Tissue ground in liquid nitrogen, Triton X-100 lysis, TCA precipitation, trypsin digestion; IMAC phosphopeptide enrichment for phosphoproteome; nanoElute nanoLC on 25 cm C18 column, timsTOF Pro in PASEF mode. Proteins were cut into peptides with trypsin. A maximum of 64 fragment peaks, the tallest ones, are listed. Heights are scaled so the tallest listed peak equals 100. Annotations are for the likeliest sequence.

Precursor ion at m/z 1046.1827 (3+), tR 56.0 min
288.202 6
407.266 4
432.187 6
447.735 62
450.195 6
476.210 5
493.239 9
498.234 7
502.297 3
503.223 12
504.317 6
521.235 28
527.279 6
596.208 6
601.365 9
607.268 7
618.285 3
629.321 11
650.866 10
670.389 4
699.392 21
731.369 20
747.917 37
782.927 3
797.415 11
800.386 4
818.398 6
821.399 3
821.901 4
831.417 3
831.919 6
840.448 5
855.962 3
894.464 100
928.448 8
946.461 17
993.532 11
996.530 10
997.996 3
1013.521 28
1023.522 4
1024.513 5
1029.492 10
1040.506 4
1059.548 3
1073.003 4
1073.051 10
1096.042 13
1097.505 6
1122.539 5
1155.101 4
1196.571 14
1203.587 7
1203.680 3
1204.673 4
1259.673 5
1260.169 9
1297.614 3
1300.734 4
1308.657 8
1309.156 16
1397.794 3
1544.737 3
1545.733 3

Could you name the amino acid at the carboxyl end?
The residue is arginine (R).

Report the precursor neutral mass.
Take the m/z, subtract 1.00728, multiply what remains by 3, and you get 3135.526 Da.

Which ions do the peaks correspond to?
y2 = 288.202, int. PPLV = 407.266, b5-H2O = 432.187, y8++ = 447.735, b5 = 450.195, a6 = 493.239, b6-H2O = 503.223, int. PPPLV = 504.317, b6 = 521.235, int. PISQT = 527.279, int. PPSFS[Phospho] = 596.208, int. PPPPLV = 601.365, int. PPAPED = 607.268, b7 = 618.285, y5 = 629.321, y12++ = 650.866, y13++ = 699.392, b8 = 731.369, y14++ = 747.917, y7 = 797.415, b9-H2O = 800.386, b9 = 818.398, y15++ = 831.417, y15++ isotope = 831.919, y16-H3PO4++ = 855.962, y8 = 894.464, b10-H2O = 928.448, b10 = 946.461, y9 = 993.532, y19-H3PO4++ = 996.530, precursor-H3PO4+++ = 1013.521, b11-H2O = 1029.492, precursor-NH3+++ = 1040.506, y20++ = 1096.042, y22++ = 1203.587, y11 = 1203.680, y11 isotope = 1204.673, y24-H3PO4++ = 1259.673, y24-H3PO4++ isotope = 1260.169, y12 = 1300.734, y24++ = 1308.657, y24++ isotope = 1309.156, b16-H3PO4 = 1544.737, b16-H3PO4 isotope = 1545.733

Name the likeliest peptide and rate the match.
ASGSFAPISQTPPSFS[Phospho]PPPPLVPPAPEDLR (98%)

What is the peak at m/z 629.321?
That's y5 at m/z 629.321, in other words the last 5 residues (PEDLR), charge 1+.

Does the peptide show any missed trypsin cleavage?
None present.